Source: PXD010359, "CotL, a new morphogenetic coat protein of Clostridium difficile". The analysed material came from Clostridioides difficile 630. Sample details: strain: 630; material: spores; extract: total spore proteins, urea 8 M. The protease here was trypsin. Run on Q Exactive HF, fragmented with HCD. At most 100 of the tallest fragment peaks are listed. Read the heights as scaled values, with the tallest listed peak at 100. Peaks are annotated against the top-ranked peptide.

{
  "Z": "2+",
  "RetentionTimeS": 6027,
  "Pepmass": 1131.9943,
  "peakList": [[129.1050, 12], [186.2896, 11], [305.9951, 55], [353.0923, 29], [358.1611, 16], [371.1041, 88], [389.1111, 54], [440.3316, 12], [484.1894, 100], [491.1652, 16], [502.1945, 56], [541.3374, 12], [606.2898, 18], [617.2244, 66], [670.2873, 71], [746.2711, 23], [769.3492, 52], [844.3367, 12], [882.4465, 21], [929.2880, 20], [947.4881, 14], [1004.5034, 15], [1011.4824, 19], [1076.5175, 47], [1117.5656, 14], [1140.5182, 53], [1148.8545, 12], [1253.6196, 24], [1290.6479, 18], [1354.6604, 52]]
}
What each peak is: 358.1611 [internal LDE] | 371.1041 [b4-H2O] | 389.1111 [b4] | 484.1894 [b5-H2O] | 502.1945 [b5] | 606.2898 [y5-CH4SO] | 617.2244 [b6] | 670.2873 [y5] | 746.2711 [b7] | 769.3492 [y6] | 882.4465 [y7] | 947.4881 [y8-CH4SO] | 1011.4824 [y8] | 1140.5182 [y9] | 1253.6196 [y10] | 1354.6604 [y11]
Call: C(+39.99)GTSLDEYTIEEIVNM(+15.99)DFK [70%]
Neutral mass: 2261.974 Da